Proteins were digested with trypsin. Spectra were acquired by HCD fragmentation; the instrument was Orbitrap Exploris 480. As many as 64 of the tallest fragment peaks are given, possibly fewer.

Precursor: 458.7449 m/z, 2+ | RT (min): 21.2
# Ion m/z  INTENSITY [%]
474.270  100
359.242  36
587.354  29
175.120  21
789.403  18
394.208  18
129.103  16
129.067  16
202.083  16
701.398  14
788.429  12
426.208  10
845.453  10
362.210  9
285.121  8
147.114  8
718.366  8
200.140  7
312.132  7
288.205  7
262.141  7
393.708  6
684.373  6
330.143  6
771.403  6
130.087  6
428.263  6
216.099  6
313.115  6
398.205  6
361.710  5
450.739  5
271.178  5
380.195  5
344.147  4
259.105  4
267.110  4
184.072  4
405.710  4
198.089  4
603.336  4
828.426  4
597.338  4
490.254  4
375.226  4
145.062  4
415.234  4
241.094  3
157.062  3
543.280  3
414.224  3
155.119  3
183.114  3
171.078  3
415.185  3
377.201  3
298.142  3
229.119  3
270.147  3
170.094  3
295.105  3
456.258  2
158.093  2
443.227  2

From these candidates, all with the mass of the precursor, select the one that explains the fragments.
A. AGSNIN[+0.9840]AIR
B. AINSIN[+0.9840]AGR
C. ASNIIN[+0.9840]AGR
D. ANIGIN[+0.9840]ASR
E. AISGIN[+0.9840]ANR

The answer is AGSNIN[+0.9840]AIR, option A. b and y ions that find a matching peak: 12 for A, 2 for B, 2 for C, 2 for D and 2 for E.

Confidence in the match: 99%
Annotation:
| m/z | ion |
|---|---|
| 129.067 | b2 |
| 145.062 | int(GS) |
| 158.093 | y1-17 |
| 175.120 | y1 |
| 184.072 | int(SN-18) |
| 198.089 | b3-18 |
| 202.083 | int(SN) |
| 216.099 | b3 |
| 229.119 | int(IN[+0.9840]) |
| 241.094 | int(GSN-18) |
| 259.105 | int(GSN) |
| 271.178 | y2-17 |
| 288.205 | y2 |
| 312.132 | b4-18 |
| 313.115 | b4-17 |
| 330.143 | b4 |
| 359.242 | y3 |
| 414.224 | y8-18(2+) |
| 415.234 | a5 |
| 443.227 | b5 |
| 456.258 | y4-18 |
| 474.270 | y4 |
| 587.354 | y5 |
| 684.373 | y6-17 |
| 701.398 | y6 |
| 771.403 | y7-17 |
| 788.429 | y7 |
| 828.426 | y8-17 |
| 845.453 | y8 |